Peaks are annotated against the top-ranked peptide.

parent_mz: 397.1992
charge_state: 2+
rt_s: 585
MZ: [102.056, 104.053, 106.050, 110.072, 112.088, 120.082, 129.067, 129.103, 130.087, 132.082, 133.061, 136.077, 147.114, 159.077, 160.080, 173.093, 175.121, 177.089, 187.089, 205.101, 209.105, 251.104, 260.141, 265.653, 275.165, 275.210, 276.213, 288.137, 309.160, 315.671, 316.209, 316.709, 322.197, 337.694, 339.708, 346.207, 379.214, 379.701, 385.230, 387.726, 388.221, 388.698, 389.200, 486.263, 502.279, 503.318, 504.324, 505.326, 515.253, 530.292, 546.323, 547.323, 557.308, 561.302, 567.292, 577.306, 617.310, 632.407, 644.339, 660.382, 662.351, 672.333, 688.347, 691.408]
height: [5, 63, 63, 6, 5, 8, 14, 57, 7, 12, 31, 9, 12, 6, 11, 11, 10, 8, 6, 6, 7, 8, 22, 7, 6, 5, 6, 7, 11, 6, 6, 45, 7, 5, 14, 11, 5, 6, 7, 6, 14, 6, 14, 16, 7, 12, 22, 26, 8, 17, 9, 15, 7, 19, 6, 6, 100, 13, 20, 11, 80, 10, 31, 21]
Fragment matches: 106.050 y1 +S, 177.089 y2 +A, 561.302 y5 +RID, 662.351 y6 +T, 389.200 b3 +MTR, 502.279 b4 +I, 617.310 b5 +D, 309.160 b5++, 688.347 b6 +A, 159.077 y2-H2O, 644.339 y6-H2O, 205.101 a2, 104.053 immonium M, 112.088 immonium R-NH3
Hits:
1. MTRIDAS (0.98)
Mods: none
Error: +4.9 ppm
Intensity explained: 42%
Backbone bonds with an ion: 6 of 6
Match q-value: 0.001
From protein: Small ribosomal subunit protein uS5 (rpsE, A0A1M6G9G6)
Residues: 1-7
Precursor neutral mass: 792.384 Da
Termini: one end was not made by the enzyme

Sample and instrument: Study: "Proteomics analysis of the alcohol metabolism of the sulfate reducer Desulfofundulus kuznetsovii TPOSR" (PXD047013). Species sampled: Desulfofundulus sp. TPOSR. The proteins had been digested by trypsin. Instrument: Orbitrap Exploris 480; fragmentation: HCD.